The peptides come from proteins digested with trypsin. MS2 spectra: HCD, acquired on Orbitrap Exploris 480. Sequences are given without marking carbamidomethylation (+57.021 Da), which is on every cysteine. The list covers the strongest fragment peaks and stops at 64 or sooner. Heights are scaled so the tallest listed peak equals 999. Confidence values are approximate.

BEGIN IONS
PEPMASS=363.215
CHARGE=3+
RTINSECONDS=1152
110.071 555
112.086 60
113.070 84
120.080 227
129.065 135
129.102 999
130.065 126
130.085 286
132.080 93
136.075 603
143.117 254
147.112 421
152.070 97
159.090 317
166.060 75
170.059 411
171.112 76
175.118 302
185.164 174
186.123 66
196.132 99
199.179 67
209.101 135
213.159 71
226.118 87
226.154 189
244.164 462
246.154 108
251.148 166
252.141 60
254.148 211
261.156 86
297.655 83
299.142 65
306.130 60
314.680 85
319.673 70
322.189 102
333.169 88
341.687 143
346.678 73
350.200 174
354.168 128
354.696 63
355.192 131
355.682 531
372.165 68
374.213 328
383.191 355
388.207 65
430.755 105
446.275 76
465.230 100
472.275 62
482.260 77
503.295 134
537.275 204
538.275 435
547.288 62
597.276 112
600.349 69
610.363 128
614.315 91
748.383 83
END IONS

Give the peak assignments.
147.112  y1 +K
261.156  y2 +N
610.363  y5 +HLV
374.213  y6²⁺ +H
430.755  y7²⁺ +L
129.065  b2 +GA
129.102  y1-H2O
130.085  y1-NH3
110.071  imm H

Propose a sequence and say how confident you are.
GAVLHHLVNK - confident, 99%

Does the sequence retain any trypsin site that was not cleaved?
Zero.

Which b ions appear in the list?
b2.

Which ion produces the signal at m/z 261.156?
The peak at m/z 261.156 is the ion y2, which here means the last 2 residues (NK), charge 1+.

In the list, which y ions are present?
y1, y2, y5, y6 and y7.